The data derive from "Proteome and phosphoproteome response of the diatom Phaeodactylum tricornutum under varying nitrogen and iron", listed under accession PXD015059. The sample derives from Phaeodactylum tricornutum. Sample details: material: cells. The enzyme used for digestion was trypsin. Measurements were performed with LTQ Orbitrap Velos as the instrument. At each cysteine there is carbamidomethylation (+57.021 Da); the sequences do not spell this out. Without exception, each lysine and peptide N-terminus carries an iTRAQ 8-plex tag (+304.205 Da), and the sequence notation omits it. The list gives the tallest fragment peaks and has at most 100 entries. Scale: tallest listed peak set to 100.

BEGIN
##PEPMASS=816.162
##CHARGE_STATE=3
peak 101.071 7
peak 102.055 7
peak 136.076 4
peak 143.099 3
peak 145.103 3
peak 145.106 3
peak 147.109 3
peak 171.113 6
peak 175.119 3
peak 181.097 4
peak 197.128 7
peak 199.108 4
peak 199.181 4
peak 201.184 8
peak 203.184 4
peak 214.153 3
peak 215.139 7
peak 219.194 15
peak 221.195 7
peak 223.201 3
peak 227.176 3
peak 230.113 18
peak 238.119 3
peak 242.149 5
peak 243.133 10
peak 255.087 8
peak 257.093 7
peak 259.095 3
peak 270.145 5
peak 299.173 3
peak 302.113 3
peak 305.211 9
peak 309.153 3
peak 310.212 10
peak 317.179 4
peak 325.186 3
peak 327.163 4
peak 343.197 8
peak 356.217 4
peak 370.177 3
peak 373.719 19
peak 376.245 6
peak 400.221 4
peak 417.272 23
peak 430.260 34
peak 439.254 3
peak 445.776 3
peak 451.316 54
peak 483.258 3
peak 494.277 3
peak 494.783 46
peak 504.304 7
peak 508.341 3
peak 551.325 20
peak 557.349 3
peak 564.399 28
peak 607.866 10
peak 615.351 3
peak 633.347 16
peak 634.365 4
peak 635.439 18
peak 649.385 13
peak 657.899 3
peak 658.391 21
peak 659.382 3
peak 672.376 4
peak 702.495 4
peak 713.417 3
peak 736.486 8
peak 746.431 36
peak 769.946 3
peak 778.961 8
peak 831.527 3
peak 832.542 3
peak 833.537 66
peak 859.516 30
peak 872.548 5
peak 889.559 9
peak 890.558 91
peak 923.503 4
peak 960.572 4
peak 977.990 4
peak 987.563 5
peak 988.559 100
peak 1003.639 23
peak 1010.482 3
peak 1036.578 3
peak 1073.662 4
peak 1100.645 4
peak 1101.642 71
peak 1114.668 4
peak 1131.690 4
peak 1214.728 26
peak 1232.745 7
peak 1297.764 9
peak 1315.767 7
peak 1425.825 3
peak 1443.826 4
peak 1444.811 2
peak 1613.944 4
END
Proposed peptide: AQELLELITQLGPTAIK
ID confidence: firm, 99%
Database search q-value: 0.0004
Source protein: ABC1 atypical kinase-like domain-containing protein (PTTT1_LOCUS21018, A0A8J9T2I7)
Measured neutral mass: 2445.464 Da
Order not shown by the fragments: none
Peak assignments: imm. Q = 101.071 | imm. E = 102.055 | int LG = 171.113 | int PT-H2O = 181.097 | int IT-H2O = 197.128 | int PT = 199.108 | int LL-CO = 199.181 | int QL-CO = 214.153 | int IT = 215.139 | int LL = 227.176 | int TQ = 230.113 | int QL = 242.149 | int EL = 243.133 | int PTA = 270.145 | intact tag = 305.211 | int ITQ-H2O = 325.186 | int GPTA = 327.163 | int ITQ = 343.197 | int ELL = 356.217 | b1 = 376.245 | y5++ = 417.272 | y6++ = 445.776 | y1 = 451.316 | b2 = 504.304 | y8-H2O++ = 557.349 | y2 = 564.399 | y9-H2O++ = 607.866 | b3 = 633.347 | y3 = 635.439 | y4 = 736.486 | b4 = 746.431 | y5 = 833.537 | b5 = 859.516 | y6-H2O = 872.548 | y6 = 890.558 | b6 = 988.559 | y7 = 1003.639 | b7 = 1101.642 | y8-NH3 = 1114.668 | y8 = 1131.690 | b8 = 1214.728 | y9 = 1232.745 | b9-H2O = 1297.764 | b9 = 1315.767 | b10-H2O = 1425.825 | b10 = 1443.826 | b12 = 1613.944